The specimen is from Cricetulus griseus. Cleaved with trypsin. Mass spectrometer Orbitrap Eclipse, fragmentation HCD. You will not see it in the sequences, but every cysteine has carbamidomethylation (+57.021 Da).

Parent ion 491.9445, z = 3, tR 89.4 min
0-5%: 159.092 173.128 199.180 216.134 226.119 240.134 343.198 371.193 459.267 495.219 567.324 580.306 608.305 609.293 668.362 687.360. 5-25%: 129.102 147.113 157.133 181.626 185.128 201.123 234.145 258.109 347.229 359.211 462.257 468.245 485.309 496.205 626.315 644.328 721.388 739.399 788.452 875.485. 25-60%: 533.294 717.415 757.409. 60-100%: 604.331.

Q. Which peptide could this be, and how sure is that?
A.
- EKDILSAIAADLSK (0.99)

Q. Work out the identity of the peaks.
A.
  604.331 y6
  533.294 y5
  757.409 b7
  717.415 y7
  739.399 b7-H2O
  234.145 y2
  347.229 y3
  462.257 y4
  258.109 AAD internal
  157.133 AI-CO internal
  788.452 y8
  468.245 b4-H2O
  875.485 y9
  359.211 y7(2+)
  185.128 AI internal
  129.102 y1-H2O
  201.123 LS internal
  147.113 y1
  173.128 LS-CO internal
  668.362 b6-H2O
  240.134 b2-H2O
  216.134 y2-H2O
  371.193 IAAD internal
  343.198 SAIA internal